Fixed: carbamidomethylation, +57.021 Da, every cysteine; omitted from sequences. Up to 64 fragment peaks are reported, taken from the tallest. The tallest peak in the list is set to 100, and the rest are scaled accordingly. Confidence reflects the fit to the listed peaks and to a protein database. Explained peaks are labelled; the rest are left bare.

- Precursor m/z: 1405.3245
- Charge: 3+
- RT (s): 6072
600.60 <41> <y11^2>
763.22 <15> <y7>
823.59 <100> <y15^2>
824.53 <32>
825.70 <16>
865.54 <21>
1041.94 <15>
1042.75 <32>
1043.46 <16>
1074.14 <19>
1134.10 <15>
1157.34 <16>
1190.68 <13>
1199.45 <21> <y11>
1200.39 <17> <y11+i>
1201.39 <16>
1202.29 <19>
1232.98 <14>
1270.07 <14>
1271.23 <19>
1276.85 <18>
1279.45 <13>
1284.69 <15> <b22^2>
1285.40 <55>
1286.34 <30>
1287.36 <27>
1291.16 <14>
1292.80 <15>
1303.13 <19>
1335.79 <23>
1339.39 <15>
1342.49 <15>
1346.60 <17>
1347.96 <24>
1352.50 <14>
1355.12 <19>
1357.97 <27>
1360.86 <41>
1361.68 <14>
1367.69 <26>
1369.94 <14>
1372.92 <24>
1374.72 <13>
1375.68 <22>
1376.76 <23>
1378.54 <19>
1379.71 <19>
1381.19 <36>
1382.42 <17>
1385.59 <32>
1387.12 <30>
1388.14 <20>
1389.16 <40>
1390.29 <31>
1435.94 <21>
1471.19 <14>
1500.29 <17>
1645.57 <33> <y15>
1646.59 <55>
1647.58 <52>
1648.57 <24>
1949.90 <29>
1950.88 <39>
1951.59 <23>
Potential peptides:
- LAINSDLCCSSQDLEFTLQCLVPDFSPPIETPGFGER as its M+1 isotope | 0.20
- LAINSDLCCSSQDLEFTLQ(+0.98)CLVPDFSPPIETPGFGER | 0.15
- something unlisted | 0.65
Observed mass: 4212.952 Da (M+1 peak)

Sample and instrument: Protease used: trypsin. Fragment ions were generated by CID. The fragment scans are low resolution (about ±0.5 m/z).